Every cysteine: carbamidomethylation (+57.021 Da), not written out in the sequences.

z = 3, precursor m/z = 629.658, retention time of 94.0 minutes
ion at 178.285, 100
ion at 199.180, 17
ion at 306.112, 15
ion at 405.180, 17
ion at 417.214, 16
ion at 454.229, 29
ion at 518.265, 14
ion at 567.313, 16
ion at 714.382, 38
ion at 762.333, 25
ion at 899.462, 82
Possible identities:
* SAM[+15.9949]VLEDLIGQFLYGSK (confident)
Molecular formula: C85H135N19O27S; Calculated mass: 1885.9496 Da; Intensity explained: 64%; Backbone bonds with an ion: 8 of 16; Measured neutral mass: 1885.952 Da
Marked peaks:
- y8, 899.462
- y6, 714.382
- y4, 454.229
- b7, 762.333
- b4, 405.180
- y5, 567.313
- b3, 306.112
- b5, 518.265

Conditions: This sample is of Escherichia coli origin. Conditions of this sample: run type: fraction series; strain: K12; material: affinity pull-down eluate from cell lysate; genotype: SPA-tagged yacL; treatment: anti-FLAG pull-down, bait YacL; extract: sulfo-SDA crosslinked tryptic peptides, peptide size exclusion fraction; fraction: SEC fraction 08. Digest: trypsin. Acquired on Orbitrap Fusion Lumos.